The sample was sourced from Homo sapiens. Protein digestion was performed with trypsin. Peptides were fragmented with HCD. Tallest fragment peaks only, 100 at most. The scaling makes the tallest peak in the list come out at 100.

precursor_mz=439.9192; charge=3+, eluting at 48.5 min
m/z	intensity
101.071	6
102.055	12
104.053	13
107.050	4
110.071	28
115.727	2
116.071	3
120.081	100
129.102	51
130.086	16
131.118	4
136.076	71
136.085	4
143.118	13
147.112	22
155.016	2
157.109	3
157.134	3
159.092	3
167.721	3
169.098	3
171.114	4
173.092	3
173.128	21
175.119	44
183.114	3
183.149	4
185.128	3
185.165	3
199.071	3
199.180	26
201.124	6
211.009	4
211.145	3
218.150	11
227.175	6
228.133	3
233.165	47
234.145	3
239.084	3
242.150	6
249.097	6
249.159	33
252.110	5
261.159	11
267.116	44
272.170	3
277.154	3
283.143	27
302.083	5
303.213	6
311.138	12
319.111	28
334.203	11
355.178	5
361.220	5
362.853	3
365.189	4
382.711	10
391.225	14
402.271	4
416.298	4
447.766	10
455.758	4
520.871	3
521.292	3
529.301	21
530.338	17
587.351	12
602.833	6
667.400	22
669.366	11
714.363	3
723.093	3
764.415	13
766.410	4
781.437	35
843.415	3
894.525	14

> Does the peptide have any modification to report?
No reportable modification.

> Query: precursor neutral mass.
Computed: 1316.736 Da. Method: (m/z − 1.00728) × 3.

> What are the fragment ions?
- 175.12: y1
- 303.21: y2
- 416.30: y3
- 530.34: y4
- 667.40: y5
- 334.20: y5^2
- 781.44: y6
- 391.23: y6^2
- 894.53: y7
- 447.77: y7^2
- 529.30: y8^2
- 602.83: y9^2
- 261.16: b2
- 157.11: y1-H2O
- 764.42: y6-NH3
- 382.71: y6-NH3^2
- 233.17: a2
- 228.13: IN internal
- 249.16: YI-CO internal
- 252.11: NH internal
- 277.15: YI internal
- 283.14: FY-CO internal
- 311.14: FY internal
- 110.07: immonium H
- 120.08: immonium F
- 136.08: immonium Y

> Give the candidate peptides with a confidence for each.
1. IFYINHNIKR (confidence 0.99)